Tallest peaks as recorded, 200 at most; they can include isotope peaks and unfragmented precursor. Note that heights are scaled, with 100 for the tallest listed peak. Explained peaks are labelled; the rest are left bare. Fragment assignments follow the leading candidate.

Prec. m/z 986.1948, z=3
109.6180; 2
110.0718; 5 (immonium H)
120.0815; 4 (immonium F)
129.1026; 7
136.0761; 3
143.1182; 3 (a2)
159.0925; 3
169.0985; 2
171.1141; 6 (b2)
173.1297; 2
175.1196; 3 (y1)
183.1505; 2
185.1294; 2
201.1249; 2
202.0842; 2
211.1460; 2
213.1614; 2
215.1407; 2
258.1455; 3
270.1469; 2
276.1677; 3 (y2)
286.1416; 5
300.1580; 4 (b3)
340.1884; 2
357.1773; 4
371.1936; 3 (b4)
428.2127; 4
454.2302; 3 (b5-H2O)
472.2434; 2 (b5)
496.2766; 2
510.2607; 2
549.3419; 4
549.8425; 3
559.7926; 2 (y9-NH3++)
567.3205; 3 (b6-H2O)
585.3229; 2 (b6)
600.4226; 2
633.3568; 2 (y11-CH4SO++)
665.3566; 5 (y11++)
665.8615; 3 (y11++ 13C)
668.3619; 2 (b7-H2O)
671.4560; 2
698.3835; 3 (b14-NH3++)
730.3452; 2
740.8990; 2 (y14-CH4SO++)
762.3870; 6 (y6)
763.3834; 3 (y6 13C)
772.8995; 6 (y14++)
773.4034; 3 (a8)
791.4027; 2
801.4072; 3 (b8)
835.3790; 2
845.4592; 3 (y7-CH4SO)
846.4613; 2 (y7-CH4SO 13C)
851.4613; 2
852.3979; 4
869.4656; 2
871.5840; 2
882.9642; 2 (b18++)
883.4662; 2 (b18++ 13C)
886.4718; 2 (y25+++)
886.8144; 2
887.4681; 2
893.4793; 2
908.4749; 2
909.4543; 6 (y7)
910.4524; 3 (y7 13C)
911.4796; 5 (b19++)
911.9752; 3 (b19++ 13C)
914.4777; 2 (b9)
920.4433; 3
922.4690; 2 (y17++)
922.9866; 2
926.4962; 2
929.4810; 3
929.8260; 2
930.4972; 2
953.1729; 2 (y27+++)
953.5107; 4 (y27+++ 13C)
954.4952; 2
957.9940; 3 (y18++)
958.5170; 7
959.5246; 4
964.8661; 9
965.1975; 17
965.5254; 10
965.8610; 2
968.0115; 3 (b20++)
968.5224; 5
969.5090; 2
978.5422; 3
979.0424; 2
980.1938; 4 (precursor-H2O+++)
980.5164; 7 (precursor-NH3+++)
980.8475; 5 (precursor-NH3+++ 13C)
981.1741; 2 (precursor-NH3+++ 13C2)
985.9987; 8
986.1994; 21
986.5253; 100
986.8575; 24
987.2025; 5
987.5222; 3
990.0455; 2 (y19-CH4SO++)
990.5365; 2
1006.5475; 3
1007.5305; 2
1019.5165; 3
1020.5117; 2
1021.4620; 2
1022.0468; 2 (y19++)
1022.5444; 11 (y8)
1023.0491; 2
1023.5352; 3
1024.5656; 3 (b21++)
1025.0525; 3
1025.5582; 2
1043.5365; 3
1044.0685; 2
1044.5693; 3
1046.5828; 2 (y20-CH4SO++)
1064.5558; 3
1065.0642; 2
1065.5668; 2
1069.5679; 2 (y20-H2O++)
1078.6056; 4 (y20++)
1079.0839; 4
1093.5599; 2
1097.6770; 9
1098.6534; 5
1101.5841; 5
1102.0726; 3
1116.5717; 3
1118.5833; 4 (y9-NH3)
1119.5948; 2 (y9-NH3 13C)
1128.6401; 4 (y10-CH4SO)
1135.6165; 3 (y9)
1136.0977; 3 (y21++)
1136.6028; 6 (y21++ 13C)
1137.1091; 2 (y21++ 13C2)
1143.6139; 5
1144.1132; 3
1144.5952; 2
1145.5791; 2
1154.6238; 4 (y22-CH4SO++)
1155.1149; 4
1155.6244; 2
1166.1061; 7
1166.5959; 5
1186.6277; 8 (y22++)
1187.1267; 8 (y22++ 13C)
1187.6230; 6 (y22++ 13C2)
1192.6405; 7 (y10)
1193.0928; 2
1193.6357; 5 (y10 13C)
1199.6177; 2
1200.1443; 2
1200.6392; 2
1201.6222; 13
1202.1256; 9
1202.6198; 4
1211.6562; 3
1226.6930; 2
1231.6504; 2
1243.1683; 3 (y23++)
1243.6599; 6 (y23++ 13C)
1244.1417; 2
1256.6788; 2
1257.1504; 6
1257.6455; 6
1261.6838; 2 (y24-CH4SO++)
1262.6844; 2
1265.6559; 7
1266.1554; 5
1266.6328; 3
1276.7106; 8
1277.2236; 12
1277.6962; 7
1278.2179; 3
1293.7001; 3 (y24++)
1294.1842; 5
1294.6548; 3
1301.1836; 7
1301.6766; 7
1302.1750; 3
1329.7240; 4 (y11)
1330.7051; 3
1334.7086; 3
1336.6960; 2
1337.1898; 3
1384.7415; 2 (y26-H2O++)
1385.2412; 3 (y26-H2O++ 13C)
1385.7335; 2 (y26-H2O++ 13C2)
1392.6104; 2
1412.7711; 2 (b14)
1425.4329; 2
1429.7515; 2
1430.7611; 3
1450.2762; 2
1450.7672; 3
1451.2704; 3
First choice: VAEATLTDIKAALDSGAHGIIFPM[Oxidation]IETR [99%]
Elemental formula: C130H214N34O42S | Calculated monoisotopic mass: 2955.5376 Da | Mass error: +8.5 ppm | Explained intensity: 31% | Bond coverage: 20 of 27 | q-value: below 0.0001 | From protein: HPCH/HPAI aldolase family protein (DVU_0343, Q72F71) | Protein positions: 73-100 | Organism: Nitratidesulfovibrio vulgaris | Residues whose order the peaks leave open: A12-D14, S15-A17, P23-E26

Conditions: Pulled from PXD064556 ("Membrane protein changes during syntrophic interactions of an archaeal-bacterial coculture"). Species listed for the study: Nitratidesulfovibrio vulgaris str. Hildenborough and Methanococcus maripaludis S2. Experimental condition: material: whole cells; medium: CCMA medium, anaerobic, 37 °C; time: stationary phase. Enzyme: trypsin. Tandem mass spectra were obtained on Orbitrap Exploris 480 by means of HCD fragmentation.